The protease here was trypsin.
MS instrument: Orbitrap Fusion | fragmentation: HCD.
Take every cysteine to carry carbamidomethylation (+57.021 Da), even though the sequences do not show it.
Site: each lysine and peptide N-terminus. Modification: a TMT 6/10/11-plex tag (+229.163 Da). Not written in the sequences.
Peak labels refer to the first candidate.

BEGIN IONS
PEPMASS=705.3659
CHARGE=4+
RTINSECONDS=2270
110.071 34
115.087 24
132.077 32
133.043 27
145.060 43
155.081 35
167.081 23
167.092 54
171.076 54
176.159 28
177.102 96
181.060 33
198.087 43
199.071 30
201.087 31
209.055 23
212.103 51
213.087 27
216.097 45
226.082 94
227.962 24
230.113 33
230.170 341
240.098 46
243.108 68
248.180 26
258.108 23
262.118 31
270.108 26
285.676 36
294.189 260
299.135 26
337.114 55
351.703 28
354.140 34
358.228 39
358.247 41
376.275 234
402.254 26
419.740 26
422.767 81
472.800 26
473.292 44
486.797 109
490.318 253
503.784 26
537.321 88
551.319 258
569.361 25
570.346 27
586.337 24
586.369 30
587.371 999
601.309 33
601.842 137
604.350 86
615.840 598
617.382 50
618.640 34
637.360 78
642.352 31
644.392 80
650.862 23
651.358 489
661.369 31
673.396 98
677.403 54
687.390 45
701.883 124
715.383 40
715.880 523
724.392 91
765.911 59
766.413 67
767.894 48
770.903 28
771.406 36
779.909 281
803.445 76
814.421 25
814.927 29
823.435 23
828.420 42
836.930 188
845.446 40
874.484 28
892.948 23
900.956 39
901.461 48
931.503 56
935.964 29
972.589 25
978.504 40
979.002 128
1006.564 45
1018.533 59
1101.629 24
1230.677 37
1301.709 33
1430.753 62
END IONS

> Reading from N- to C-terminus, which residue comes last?
That is lysine (K).

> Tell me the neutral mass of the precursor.
2817.434 Da, obtained as 4 × (m/z − 1.00728).

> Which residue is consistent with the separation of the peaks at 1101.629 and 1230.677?
Subtraction gives 129.048, which matches the residue mass of glutamate (E) (129.043).

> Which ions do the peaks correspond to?
376.275 y1, 490.318 y2, 587.371 y3, 294.189 y3^2+, 351.703 y4^2+, 803.445 y5, 874.484 y6, 931.503 y7, 1018.533 y8, 358.228 b1, 358.247 b2^2+, 422.767 b3^2+, 972.589 b4, 486.797 b4^2+, 1101.629 b5, 551.319 b5^2+, 1230.677 b6, 615.840 b6^2+, 1301.709 b7, 651.358 b7^2+, 1430.753 b8, 715.880 b8^2+, 779.909 b9^2+, 836.930 b10^2+, 900.956 b11^2+, 473.292 y2-NH3, 569.361 y3-H2O, 570.346 y3-NH3, 285.676 y3-NH3^2+, 642.352 b7-H2O^2+, 770.903 b9-H2O^2+, 828.420 b10-NH3^2+, 935.964 b12-NH3^2+, 145.060 internal SG, 198.087 internal QS-H2O, 201.087 internal EA, 212.103 internal PN, 213.087 internal DP, 216.097 internal QS, 230.113 internal GAT, 240.098 internal EQ-H2O, 243.108 internal QN, 258.108 internal EQ, 230.170 cleaved tag, 771.406 b9-H2O^2+ M+1, 901.461 b11^2+ M+1

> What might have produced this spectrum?
QKEQEEAEQNQSGATDPNK
Match confidence: 99%
Other contenders: -

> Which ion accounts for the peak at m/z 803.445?
mz=803.445; ion=y5; description=the last 5 residues (TDPNK), charge 1+

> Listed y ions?
y1, y2, y3, y4, y5, y6, y7 and y8.